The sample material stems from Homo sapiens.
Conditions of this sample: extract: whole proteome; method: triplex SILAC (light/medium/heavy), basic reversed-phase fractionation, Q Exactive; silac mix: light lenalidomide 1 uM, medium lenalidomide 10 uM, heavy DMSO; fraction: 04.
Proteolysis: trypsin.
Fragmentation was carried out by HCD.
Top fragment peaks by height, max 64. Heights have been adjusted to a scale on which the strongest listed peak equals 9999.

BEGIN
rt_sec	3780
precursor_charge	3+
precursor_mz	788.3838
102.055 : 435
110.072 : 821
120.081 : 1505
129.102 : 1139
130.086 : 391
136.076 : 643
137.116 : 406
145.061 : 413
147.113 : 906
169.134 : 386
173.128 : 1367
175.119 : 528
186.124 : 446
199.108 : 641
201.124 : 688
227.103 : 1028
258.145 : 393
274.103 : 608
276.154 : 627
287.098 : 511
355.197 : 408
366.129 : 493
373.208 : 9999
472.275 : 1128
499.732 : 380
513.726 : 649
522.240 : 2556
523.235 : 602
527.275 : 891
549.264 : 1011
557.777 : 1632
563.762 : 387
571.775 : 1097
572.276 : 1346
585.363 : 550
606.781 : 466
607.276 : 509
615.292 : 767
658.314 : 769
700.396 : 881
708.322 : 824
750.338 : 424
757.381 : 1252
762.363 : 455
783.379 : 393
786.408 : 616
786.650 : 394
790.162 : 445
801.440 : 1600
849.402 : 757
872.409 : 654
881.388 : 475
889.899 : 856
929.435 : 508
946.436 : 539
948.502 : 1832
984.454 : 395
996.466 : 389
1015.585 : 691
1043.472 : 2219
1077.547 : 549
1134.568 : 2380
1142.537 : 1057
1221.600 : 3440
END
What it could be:
- GGKFHMVDGNVSGEFTDLVPEK: 99%
Formula: C104H159N27O34S
Monoisotopic mass: 2362.1263 Da
Error: +1.4 ppm
Taxon: Homo sapiens
Precursor neutral mass: 2362.130 Da
Order taken from the database: G1-H5, T16-D17
Explained peaks: 373.208 y3, 1221.600 y11, 522.240 b10 2+, 1134.568 y10, 1043.472 b10, 948.502 y8, 801.440 y7, 120.081 imm F, 572.276 b11 2+ iso1, 757.381 b7, 129.102 y1-H2O, 472.275 y4, 571.775 b11 2+, 1142.537 b11, 227.103 internal PE, 147.113 y1, 527.275 b5, 889.899 b17 2+, 708.322 b14 2+, 110.072 imm H, 658.314 b6, 615.292 b12 2+, 872.409 b8, 513.726 b10-NH3 2+, 199.108 internal PE-CO, 276.154 y2, 274.103 internal SGE, 585.363 y5, 1077.547 y9, 946.436 b18 2+, 287.098 internal DGN, 929.435 b9, 881.388 b17-NH3 2+, 606.781 b12-NH3 2+, 186.124 internal GK, 102.055 imm E, 145.061 internal SG, 355.197 y3-H2O, 258.145 y2-H2O, 130.086 y1-NH3